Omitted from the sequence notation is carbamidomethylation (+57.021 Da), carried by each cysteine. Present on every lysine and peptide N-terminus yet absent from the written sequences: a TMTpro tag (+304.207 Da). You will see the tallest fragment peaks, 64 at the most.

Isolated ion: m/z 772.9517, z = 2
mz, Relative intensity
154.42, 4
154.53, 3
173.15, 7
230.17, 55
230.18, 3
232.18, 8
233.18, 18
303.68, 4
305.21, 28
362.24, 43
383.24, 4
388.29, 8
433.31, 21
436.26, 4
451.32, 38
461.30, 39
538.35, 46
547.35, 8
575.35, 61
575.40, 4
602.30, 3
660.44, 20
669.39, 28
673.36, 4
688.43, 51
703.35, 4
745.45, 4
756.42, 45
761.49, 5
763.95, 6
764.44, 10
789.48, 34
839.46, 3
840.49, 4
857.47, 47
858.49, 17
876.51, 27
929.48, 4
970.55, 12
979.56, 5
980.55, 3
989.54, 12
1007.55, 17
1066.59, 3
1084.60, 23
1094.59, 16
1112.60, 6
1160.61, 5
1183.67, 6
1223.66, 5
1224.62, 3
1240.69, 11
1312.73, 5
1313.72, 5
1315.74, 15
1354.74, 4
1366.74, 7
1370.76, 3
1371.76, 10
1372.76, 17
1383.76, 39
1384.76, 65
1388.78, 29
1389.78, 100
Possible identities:
#1 GVNLTSMSK (0.99)
Modifications: only the fixed ones
Calculated mass: 1543.8889 Da
Matched intensity: 59%
Bonds covered: 8 of 8
Protein: Proliferating cell nuclear antigen (PCNA, P12004)
Protein positions: 69-77
Organism: Homo sapiens
Observed mass: 1543.889 Da
Specificity: one end was not made by the enzyme
Ion assignments: 305.21 [whole tag], 362.24 [b1], 433.31 [a2], 451.32 [y1], 461.30 [b2], 538.35 [y2], 547.35 [a3], 575.35 [b3], 660.44 [a4], 669.39 [y3], 688.43 [b4], 756.42 [y4], 761.49 [a5], 763.95 [precursor-H2O²⁺], 764.44 [precursor-NH3²⁺], 789.48 [b5], 839.46 [y5-H2O], 857.47 [y5], 858.49 [b6-H2O], 876.51 [b6], 970.55 [y6], 979.56 [a7], 989.54 [b7-H2O], 1007.55 [b7], 1066.59 [y7-H2O], 1084.60 [y7], 1094.59 [b8], 1183.67 [y8]

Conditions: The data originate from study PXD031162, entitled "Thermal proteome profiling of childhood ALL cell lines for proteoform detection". Species: Homo sapiens. Sample details: material: cells; health: childhood B cell precursor acute lymphoblastic leukemia; extract: soluble protein after heat treatment; fraction: 56. The digesting enzyme was trypsin. Acquisition details: instrument Q Exactive HF, fragmentation HCD.